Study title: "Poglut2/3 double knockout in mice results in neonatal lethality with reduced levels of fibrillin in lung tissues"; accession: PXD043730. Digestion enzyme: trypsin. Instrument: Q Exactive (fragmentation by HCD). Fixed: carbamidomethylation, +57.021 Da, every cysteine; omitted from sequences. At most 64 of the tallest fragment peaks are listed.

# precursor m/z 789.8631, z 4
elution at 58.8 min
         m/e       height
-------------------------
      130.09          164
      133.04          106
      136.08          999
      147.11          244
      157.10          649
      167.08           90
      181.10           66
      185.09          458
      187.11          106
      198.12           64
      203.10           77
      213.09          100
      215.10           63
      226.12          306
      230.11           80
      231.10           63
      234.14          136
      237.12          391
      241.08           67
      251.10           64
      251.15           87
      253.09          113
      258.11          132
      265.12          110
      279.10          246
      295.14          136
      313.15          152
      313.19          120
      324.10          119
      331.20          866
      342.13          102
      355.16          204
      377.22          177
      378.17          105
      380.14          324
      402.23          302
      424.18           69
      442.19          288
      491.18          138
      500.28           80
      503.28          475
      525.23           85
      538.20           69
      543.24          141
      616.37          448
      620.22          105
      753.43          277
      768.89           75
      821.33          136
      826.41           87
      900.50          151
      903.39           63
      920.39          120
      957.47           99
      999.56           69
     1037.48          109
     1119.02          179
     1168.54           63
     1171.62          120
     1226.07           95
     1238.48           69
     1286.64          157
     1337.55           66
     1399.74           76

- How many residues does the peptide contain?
  The peptide has 27 residues.

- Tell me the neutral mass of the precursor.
  Subtract 1.00728 from the m/z and multiply the result by 4: 3155.423 Da.

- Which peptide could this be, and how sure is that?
  1) SPQETYDVYCYVDHLDGDVFHITAPSK - 0.99

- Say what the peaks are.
    147.11 y1+
  234.14 y2+
  331.20 y3+
  402.23 y4+
  503.28 y5+
  616.37 y6+
  753.43 y7+
  377.22 y7++
  900.50 y8+
  999.56 y9+
  500.28 y9++
  1171.62 y11+
  1286.64 y12+
  768.89 y14++
  826.41 y15++
  957.47 y17++
  1037.48 y18++
  1119.02 y19++
  1168.54 y20++
  1226.07 y21++
  185.09 b2+
  313.15 b3+
  442.19 b4+
  543.24 b5+
  821.33 b7+
  920.39 b8+
  130.09 y1-NH3+
  313.19 y3-H2O+
  167.08 b2-H2O+
  295.14 b3-H2O+
  424.18 b4-H2O+
  525.23 b5-H2O+
  157.10 a2+
  187.11 internal-DV-CO
  198.12 internal-PQ-CO
  203.10 internal-ET-CO
  213.09 internal-ET-H2O
  215.10 internal-DV
  226.12 internal-PQ
  230.11 internal-QE-CO
  231.10 internal-ET
  237.12 internal-TY-CO
  251.10 internal-YD-CO
  251.15 internal-HL
  253.09 internal-DH
  258.11 internal-QE
  265.12 internal-TY
  279.10 internal-YD
  324.10 internal-YC
  355.16 internal-PQE
  378.17 internal-YDV
  380.14 internal-TYD
  538.20 internal-DVYC
  133.04 C(cam) immonium
  136.08 Y immonium

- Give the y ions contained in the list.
  y1, y2, y3, y4, y5, y6, y7, y8, y9, y11, y12, y14, y15, y17, y18, y19, y20 and y21.

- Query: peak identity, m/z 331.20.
  The identity of the m/z 331.20 peak is y3+: the last 3 residues (PSK), charge 1+.